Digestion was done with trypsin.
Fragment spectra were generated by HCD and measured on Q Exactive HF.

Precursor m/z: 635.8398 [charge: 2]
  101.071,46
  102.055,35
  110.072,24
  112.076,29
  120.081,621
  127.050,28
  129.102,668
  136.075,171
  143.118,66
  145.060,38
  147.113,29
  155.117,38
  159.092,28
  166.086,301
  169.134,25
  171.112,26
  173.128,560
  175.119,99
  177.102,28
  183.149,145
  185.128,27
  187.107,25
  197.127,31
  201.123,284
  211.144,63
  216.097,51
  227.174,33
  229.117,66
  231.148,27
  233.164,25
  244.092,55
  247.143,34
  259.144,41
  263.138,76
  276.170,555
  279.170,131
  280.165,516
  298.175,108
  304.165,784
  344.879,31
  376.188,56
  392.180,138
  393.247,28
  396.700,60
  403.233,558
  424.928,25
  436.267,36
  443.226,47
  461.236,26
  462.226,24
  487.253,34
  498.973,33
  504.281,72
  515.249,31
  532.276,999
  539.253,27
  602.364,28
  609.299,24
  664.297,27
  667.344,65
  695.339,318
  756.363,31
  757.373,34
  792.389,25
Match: [Carbamidomethyl]-VFVEYPISIF
Confidence: 0.75
Neutral mass: 1269.665 Da
Annotation:
102.055	imm. E
120.081	imm. F
129.102	a1
136.075	imm. Y
166.086	y1
173.128	int. IS-CO
183.149	int. PI-CO
201.123	int. IS
211.144	int. PI
229.117	int. VE
247.143	int. FV
276.170	a2
279.170	y2
280.165	int. PIS-H2O
298.175	int. PIS
304.165	b2
376.188	int. FVE
392.180	int. VEY
403.233	b3
461.236	int. YPIS
504.281	a4
532.276	b4
539.253	int. FVEY
667.344	a5
695.339	b5
792.389	b6